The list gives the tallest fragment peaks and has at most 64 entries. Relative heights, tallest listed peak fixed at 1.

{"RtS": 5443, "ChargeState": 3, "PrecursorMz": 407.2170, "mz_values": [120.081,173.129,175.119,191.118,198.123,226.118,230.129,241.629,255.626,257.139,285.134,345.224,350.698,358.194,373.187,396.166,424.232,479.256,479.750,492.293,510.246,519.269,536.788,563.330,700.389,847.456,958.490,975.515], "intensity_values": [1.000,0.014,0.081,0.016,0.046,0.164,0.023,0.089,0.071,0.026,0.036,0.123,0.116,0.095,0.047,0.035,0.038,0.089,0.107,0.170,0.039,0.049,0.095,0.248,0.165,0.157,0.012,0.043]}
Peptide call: FPQFHAFGLR, firm, 99%
Monoisotopic mass: 1218.6298 Da; Error: -0.5 ppm; Explained intensity: 88%; Bond coverage: 8 of 9; From protein: SWI/SNF-related matrix-associated actin-dependent regulator of chromatin subfamily A-like protein 1 (SMARCAL1, Q9NZC9); Observed mass: 1218.629 Da
Peaks accounted for: y1 (175.119) | y3 (345.224) | y4 (492.293) | y5 (563.330) | y6 (700.389) | y6²⁺ (350.698) | y7 (847.456) | y7²⁺ (424.232) | y8 (975.515) | y9²⁺ (536.788) | y9³⁺ (358.194) | b3 (373.187) | y8-NH3 (958.490) | y8-NH3²⁺ (479.750) | int(PQ-CO) (198.123) | int(PQ) (226.118) | int(FH-CO) (257.139) | int(FH) (285.134) | int(PQFH) (510.246) | imm F (120.081)

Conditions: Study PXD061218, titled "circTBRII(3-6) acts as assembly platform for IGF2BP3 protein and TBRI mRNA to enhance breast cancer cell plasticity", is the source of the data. The sample material stems from Homo sapiens. Recorded for this sample: strain: MDA-MB-231; material: cell lysate; extract: RNA pull-down with biotinylated antisense probe, on-bead tryptic digest. The peptides result from digestion with trypsin. Which instrument and fragmentation? Orbitrap Exploris 480 and HCD.